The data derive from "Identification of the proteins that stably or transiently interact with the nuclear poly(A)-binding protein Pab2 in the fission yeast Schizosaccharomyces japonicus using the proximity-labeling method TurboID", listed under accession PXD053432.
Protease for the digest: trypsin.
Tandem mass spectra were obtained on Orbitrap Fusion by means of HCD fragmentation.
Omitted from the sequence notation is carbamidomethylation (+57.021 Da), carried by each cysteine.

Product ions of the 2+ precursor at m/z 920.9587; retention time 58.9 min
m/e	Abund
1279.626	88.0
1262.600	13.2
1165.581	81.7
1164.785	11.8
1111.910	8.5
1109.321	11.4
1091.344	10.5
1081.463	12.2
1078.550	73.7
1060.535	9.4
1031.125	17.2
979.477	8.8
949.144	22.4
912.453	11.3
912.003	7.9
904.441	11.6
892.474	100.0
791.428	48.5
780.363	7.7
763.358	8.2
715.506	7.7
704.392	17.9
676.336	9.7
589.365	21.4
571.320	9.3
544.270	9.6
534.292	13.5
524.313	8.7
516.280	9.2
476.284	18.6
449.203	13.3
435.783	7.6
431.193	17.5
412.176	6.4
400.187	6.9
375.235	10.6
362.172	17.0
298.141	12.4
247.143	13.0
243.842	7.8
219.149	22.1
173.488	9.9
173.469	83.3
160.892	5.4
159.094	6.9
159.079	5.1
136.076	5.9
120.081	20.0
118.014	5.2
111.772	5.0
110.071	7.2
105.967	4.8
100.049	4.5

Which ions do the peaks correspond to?
m/z 375.235: y3 +SLR
m/z 476.284: y4 +T
m/z 589.365: y5 +L
m/z 704.392: y6 +D
m/z 791.428: y7 +S
m/z 892.474: y8 +T
m/z 1078.550: y9 +W
m/z 1165.581: y10 +S
m/z 1279.626: y11 +N
m/z 247.143: b2 +FV
m/z 362.172: b3 +D
m/z 449.203: b4 +S
m/z 676.336: b6 +LN
m/z 763.358: b7 +S
m/z 1060.535: y9-H2O
m/z 1262.600: y11-NH3
m/z 431.193: b4-H2O
m/z 544.270: b5-H2O
m/z 219.149: a2
m/z 912.453: precursor-NH3++
m/z 120.081: imm. F
m/z 159.094: imm. W

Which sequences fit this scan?
FVDSLNSWTSDLTSLR, probability 99%

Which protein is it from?
phosphoglycerate dehydrogenase (ser3, B6K248), residues 322 to 337.

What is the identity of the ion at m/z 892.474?
Ion: y8. m/z: 892.474. Corresponds to the last 8 residues (TSDLTSLR), charge 1+.

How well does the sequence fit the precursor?
Using the theoretical m/z of 920.9574, one obtains an error of +1.4 ppm.